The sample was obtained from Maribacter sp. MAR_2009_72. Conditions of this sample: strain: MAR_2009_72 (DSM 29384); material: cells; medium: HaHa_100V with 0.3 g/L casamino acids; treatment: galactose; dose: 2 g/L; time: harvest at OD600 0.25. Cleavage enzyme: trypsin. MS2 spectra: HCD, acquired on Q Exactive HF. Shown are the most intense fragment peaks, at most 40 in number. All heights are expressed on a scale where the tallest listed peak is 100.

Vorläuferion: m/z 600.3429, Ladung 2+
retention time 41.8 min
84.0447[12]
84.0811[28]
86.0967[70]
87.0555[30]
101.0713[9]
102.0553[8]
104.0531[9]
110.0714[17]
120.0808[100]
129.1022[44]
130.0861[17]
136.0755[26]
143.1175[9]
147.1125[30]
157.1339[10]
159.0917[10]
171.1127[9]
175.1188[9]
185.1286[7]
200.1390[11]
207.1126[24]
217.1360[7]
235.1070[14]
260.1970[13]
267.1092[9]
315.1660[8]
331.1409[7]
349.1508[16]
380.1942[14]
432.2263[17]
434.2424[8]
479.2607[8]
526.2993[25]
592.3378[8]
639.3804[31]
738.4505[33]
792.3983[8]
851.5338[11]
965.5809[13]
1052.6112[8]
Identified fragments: y1 +K at 147.1125, y2 +L at 260.1970, y4 +HE at 526.2993, y5 +L at 639.3804, y6 +V at 738.4505, y7 +L at 851.5338, y8 +N at 965.5809, y9 +S at 1052.6112, b2 +FS at 235.1070, b3 +N at 349.1508, y1-18 at 129.1022, y1-17 at 130.0861, b3-18 at 331.1409, a2 at 207.1126, internal-HE at 267.1092, internal-SNL at 315.1660, internal-LHE at 380.1942, internal-VLHE at 479.2607, Imm-E-18 at 84.0447, Imm-K-17 at 84.0811, Imm-L/I at 86.0967, Imm-N at 87.0555, Imm-E at 102.0553, Imm-H at 110.0714, Imm-F at 120.0808
Top hit: FSNLVLHELK - almost certain
Modifications: none | Precursor error: +0.2 ppm | Intensity explained: 79% | Residues whose order the peaks leave open: H7-E8